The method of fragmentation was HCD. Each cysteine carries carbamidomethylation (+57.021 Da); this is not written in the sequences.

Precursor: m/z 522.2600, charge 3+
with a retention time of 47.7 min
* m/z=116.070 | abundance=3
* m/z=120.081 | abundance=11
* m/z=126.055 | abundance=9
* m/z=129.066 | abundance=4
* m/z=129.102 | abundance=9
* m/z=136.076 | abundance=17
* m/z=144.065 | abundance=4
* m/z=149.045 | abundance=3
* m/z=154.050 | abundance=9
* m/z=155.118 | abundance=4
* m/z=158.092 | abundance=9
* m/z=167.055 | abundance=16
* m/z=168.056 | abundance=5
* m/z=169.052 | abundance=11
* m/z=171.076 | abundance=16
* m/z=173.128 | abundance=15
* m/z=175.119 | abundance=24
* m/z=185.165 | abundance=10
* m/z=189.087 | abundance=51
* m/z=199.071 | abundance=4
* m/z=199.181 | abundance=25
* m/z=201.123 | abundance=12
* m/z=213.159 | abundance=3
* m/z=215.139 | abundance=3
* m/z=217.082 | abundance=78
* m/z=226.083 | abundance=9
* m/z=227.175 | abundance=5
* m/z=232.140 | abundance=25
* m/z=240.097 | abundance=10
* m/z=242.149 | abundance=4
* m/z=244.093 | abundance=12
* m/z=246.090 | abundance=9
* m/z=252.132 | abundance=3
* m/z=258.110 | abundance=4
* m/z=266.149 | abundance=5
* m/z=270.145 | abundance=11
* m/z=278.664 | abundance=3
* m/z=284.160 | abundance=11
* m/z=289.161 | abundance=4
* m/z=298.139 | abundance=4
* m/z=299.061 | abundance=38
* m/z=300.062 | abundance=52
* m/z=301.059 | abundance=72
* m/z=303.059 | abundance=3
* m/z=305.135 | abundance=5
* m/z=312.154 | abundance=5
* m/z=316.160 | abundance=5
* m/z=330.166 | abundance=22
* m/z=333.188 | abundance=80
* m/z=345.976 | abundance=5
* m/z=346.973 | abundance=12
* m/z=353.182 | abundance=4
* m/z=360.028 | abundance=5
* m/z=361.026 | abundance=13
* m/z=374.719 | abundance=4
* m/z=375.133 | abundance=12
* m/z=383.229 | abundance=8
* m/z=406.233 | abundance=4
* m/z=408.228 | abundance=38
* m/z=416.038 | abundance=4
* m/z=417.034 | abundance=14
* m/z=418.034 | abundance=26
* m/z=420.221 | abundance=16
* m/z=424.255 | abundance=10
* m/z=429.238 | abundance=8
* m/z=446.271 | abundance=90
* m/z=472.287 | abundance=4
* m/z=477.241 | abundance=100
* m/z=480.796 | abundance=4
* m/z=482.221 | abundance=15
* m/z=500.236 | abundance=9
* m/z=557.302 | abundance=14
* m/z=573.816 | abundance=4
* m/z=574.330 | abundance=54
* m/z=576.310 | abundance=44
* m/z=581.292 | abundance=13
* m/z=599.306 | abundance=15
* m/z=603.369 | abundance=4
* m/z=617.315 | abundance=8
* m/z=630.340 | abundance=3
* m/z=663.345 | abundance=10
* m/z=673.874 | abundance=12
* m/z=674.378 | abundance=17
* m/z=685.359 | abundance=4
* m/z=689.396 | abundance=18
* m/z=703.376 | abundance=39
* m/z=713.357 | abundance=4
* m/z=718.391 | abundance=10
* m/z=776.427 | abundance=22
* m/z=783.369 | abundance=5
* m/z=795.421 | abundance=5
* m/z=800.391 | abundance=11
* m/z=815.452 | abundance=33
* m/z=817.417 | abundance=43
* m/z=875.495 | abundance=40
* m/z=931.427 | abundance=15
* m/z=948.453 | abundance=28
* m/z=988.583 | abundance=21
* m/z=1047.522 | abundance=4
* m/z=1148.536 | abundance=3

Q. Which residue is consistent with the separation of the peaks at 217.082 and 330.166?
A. A gap of 113.084 fits leucine or isoleucine (L/I), residue mass 113.084.

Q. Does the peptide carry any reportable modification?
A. Modifications to report: none.

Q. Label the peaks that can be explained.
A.
| m/z | ion |
|---|---|
| 175.119 | y1 |
| 232.140 | y2 |
| 333.188 | y3 |
| 446.271 | y4 |
| 574.330 | y5 |
| 703.376 | y6 |
| 817.417 | y7 |
| 948.453 | y8 |
| 1047.522 | y9 |
| 217.082 | b2 |
| 330.166 | b3 |
| 617.315 | b6 |
| 158.092 | y1-NH3 |
| 316.160 | y3-NH3 |
| 557.302 | y5-NH3 |
| 278.664 | y5-H2O++ |
| 685.359 | y6-H2O |
| 800.391 | y7-NH3 |
| 931.427 | y8-NH3 |
| 199.071 | b2-H2O |
| 312.154 | b3-H2O |
| 500.236 | b5-H2O |
| 599.306 | b6-H2O |
| 189.087 | a2 |
| 375.133 | internal-MNE |

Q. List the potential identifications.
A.
#1 SELSTVMNEQITGR | 99%

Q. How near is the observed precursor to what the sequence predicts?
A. The theoretical value, m/z 522.2594, yields a relative error of +1.2 ppm.

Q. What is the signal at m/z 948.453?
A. m/z: 948.453 | Ion: y8 | Description: the last 8 residues (MNEQITGR), charge 1+